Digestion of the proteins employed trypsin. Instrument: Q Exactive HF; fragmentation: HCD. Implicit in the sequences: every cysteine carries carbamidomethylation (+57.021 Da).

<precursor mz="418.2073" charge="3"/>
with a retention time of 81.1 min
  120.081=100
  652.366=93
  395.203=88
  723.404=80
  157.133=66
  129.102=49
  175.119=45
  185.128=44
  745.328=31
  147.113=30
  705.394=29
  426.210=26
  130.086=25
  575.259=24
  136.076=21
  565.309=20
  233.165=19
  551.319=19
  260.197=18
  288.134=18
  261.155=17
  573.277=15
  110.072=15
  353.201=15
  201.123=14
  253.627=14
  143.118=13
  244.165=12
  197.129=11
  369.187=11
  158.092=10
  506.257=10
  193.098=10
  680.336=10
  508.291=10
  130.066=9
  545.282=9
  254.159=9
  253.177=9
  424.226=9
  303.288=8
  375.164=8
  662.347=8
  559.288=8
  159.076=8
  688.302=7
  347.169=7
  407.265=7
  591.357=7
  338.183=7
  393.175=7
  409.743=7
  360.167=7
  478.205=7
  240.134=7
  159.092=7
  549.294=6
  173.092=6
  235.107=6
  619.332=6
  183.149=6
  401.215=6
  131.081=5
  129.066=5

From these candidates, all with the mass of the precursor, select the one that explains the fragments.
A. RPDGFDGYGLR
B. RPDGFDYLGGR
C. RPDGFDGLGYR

C: RPDGFDGLGYR. The b and y ion matches total 10 for A, 8 for B and 12 for C.

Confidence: 0.99
Fragment assignments: 175.119 y1 +R; 338.183 y2 +Y; 395.203 y3 +G; 508.291 y4 +L; 565.309 y5 +G; 680.336 y6 +D; 254.159 b2 +RP; 369.187 b3 +D; 426.210 b4 +G; 573.277 b5 +F; 688.302 b6 +D; 745.328 b7 +G; 158.092 y1-17; 545.282 a5; 120.081 immonium F; 136.076 immonium Y
Probable second peptide in the scan: IATGSFLK, charge 2, m/z 418.75; its peaks: 147.113 y1; 185.128 b2; 260.197 y2; 407.265 y3; 551.319 y5; 652.366 y6; 723.404 y7